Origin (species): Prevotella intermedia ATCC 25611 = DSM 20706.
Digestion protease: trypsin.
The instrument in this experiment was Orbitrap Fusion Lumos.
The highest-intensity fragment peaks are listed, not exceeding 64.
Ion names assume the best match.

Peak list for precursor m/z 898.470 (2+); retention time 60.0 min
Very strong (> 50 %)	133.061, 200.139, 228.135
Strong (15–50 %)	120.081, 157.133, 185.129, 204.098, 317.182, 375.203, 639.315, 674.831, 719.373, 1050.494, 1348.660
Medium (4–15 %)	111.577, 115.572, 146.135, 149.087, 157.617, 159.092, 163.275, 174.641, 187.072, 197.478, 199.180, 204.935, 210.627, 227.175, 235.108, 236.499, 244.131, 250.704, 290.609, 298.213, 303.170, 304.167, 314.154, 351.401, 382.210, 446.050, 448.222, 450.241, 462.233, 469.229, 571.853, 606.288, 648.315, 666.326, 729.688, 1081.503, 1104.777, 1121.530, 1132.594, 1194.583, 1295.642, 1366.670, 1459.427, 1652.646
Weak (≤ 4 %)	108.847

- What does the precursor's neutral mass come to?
  Computed: 1794.925 Da. Method: (m/z − 1.00728) × 2.

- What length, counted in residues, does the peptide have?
  18 residues long.

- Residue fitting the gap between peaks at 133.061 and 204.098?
  Measured gap 71.037 versus residue mass 71.037: a match to alanine (A).

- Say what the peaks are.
  120.081 [immonium F], 133.061 [y1], 157.133 [int(AI-CO)], 185.129 [int(AI)], 187.072 [y2-NH3], 199.180 [int(IL-CO)], 200.139 [a2], 204.098 [y2], 227.175 [int(IL)], 228.135 [b2], 235.108 [int(FS)], 298.213 [int(AIL)], 317.182 [y3], 375.203 [b3], 462.233 [b4], 606.288 [b6], 719.373 [b7], 1081.503 [b11], 1194.583 [b12], 1295.642 [b13], 1348.660 [b14-H2O], 1366.670 [b14]

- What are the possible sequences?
  NIFSSGITM[Oxidation]GGLTAILAN
Estimated probability: 99%
Alternatives: none found